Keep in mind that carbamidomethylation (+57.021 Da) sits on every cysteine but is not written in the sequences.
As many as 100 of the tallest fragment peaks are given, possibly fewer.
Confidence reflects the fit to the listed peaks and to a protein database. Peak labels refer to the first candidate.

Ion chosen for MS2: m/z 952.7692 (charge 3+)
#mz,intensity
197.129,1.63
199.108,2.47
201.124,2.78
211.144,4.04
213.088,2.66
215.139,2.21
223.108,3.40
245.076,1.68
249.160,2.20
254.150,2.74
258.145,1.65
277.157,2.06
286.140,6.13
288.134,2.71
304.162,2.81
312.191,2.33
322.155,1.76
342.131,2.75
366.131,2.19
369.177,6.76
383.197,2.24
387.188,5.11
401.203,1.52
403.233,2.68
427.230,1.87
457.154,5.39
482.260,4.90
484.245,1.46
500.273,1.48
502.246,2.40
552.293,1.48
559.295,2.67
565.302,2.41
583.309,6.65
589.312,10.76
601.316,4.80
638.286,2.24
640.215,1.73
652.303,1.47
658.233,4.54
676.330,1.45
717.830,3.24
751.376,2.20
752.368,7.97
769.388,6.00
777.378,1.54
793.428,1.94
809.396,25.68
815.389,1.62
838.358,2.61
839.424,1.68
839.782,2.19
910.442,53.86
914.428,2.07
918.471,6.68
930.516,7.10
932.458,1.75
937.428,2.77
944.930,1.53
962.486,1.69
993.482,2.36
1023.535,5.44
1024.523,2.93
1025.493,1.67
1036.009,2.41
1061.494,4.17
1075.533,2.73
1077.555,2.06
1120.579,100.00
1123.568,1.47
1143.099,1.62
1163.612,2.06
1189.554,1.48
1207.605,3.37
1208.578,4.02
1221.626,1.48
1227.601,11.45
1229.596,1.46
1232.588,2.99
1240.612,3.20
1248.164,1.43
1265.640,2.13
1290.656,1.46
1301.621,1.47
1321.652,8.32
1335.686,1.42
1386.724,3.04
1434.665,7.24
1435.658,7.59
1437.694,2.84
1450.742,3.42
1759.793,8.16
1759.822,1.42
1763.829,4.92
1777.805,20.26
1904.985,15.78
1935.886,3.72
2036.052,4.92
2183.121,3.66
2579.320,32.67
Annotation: 304.162 y2 +ER; 403.233 y3 +V; 589.312 y4 +W; 752.368 y5 +Y; 809.396 y6 +G; 910.442 y7 +T; 1023.535 y8 +I; 1120.579 y9 +P; 1207.605 y10 +S; 1321.652 y12 +GG; 1777.805 y16; 914.428 y24³⁺; 286.140 b3 +DAV; 387.188 b4 +T; 500.273 b5 +L; 601.316 b6 +T; 1759.793 y16-H2O; 944.930 y17-H2O²⁺; 369.177 b4-H2O; 482.260 b5-H2O; 583.309 b6-H2O; 769.388 b7-H2O; 932.458 b8-H2O; 1061.494 b9-H2O; 258.145 a3; 197.129 internal TL-H2O; 201.124 internal VT; 211.144 internal PI; 213.088 internal PD; 215.139 internal TL; 245.076 internal DE; 288.134 internal TW; 312.191 internal PIT; 342.131 internal EPD; 457.154 internal PDED
Leading candidate: DAVTLTWYEPDEDGGSPITGYWVER
Reliability: 99%
PTMs: none | Error: -2.4 ppm | Intensity explained: 60% | Protein's organism: Danio rerio | Observed mass: 2855.286 Da | Order not shown by the fragments: A2-V3, W7-E9, P10-D13, E24-R25

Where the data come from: The material is from Danio rerio. The sample: material: regenerating mandible tissue. The digestion used trypsin. MS/MS acquired on Q Exactive HF. The peak lists were processed by MaxQuant, which moves fragments of known charge to their 1+ m/z.